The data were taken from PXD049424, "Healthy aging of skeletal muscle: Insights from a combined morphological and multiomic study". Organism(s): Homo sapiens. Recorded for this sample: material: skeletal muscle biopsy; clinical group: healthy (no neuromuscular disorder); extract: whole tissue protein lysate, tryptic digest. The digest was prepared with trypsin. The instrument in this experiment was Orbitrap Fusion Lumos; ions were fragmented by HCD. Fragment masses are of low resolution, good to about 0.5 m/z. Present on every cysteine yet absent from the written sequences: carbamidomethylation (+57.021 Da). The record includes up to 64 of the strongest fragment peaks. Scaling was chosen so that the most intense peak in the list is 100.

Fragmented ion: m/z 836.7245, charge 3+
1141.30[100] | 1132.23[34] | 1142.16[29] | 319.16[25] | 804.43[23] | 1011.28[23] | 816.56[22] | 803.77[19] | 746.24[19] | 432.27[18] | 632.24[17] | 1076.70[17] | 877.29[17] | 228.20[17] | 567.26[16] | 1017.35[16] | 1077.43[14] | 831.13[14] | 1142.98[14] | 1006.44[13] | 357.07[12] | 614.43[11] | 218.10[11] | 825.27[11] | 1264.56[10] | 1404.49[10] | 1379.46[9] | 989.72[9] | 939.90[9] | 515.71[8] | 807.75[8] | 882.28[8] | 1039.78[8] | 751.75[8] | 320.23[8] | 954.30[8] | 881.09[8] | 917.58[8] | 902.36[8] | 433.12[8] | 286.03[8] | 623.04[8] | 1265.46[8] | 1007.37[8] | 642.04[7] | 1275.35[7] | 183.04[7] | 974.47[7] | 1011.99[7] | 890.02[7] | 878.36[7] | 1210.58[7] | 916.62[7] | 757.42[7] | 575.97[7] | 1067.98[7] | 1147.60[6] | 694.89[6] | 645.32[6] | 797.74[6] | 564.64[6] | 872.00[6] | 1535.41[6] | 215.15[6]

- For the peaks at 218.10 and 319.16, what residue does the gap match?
  Spacing 101.06 -> threonine (T), residue mass 101.05.

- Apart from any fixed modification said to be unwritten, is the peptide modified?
  Modifications to report: none.

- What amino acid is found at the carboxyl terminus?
  K (lysine).

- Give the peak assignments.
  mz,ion
218.10,y2
228.20,b2
319.16,y3
357.07,b3
432.27,y4
623.04,b10++
632.24,y6
746.24,y7
751.75,b12++
803.77,y20+++
807.75,b13-H2O++ or b13-NH3++
816.56,b13++
877.29,y8
878.36,y8 isotope
882.28,b14++
954.30,y16++
974.47,b16++
1006.44,y9
1007.37,y9 isotope
1011.28,y17++
1076.70,y18++
1132.23,y19-H2O++
1141.30,y19++
1264.56,y11
1265.46,y11 isotope
1379.46,y12

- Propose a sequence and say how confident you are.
  #1 VKEMNERLEDEEEMNAELTAK (near certain, 99%)

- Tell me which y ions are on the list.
  y2, y3, y4, y6, y7, y8, y9, y11, y12, y16, y17, y18, y19 and y20.

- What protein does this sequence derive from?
  Myosin-6 (MYH6, P13533), residues 921 to 941; the same sequence is also encoded elsewhere (other genes: 1).

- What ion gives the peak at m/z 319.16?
  m/z 319.16 is labelled y3, which refers to the last 3 residues (TAK), charge 1+.